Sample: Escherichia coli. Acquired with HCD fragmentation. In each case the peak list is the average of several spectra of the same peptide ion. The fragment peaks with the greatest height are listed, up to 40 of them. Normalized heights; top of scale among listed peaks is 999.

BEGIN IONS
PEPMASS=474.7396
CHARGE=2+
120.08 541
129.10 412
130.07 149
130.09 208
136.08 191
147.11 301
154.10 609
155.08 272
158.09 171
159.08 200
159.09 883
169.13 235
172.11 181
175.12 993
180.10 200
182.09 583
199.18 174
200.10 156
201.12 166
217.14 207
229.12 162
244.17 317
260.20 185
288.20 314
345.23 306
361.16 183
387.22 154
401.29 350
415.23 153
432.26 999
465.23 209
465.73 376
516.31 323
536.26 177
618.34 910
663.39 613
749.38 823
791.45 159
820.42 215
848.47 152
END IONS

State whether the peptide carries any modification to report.
No, there is none to report.

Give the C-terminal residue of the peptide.
Residue: arginine (R).

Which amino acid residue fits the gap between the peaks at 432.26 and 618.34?
Taking the difference yields 186.08, in agreement with tryptophan (W), residue mass 186.08.

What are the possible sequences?
QAMWSGLR [confident]

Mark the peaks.
ion	m/z
y(1)-NH3+	158.09
Imm-W	159.09
a(2)+	172.11
y(1)+	175.12
b(2)-H2O+	182.09
b(2)+	200.10
y(2)+	288.20
y(3)+	345.23
y(4)-NH3+	415.23
y(4)+	432.26
precursor-H2O++	465.73
y(5)+	618.34
y(6)+	749.38
y(7)+	820.42

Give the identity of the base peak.
It is y(4)+ at m/z 432.26: the last 4 residues (SGLR), charge 1+.

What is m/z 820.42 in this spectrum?
m/z 820.42 represents y(7)+, namely the last 7 residues (AMWSGLR), charge 1+.

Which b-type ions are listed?
b2.